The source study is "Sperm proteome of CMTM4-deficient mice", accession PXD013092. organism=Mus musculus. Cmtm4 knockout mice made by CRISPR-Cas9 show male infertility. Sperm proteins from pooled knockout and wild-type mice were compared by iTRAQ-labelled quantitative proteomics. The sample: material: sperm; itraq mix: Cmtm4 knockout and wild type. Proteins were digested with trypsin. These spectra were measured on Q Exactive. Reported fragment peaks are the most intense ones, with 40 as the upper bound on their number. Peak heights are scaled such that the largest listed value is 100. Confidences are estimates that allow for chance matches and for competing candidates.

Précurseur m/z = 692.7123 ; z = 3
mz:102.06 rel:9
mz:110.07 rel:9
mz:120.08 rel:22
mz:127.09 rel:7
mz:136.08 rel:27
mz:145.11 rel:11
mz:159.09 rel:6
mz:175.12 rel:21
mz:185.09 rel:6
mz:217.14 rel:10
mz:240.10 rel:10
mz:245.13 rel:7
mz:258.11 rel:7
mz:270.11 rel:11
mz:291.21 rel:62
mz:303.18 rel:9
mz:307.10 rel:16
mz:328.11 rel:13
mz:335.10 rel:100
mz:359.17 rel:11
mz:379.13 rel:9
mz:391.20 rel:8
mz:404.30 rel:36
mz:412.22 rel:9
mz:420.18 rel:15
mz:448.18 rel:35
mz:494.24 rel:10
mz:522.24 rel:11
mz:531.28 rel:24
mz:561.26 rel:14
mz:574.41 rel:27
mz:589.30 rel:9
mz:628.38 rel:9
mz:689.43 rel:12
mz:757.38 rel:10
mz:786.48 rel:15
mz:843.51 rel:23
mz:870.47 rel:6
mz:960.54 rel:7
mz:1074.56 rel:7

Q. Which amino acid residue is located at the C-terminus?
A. That is lysine (K).

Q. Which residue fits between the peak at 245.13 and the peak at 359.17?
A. The separation is 114.04, consistent with asparagine (N) at residue mass 114.04.

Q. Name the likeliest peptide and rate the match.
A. MLNYIEQEVIGPDGLIK[iTRAQ4plex] (secure, 99%)

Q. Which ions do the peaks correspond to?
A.
mz,ion
102.06,imm(E)
136.08,imm(Y)
145.11,whole tag
217.14,a2
245.13,b2
270.11,GPD internal
291.21,y1
359.17,b3
391.20,LNY internal
404.30,y2
494.24,a4
522.24,b4
574.41,y4
689.43,y5
786.48,y6
843.51,y7

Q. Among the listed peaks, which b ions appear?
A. b2, b3 and b4.

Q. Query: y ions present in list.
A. y1, y2, y4, y5, y6 and y7.

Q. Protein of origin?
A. Ropporin-1 (Ropn1, Q9ESG2), residues 183 to 199.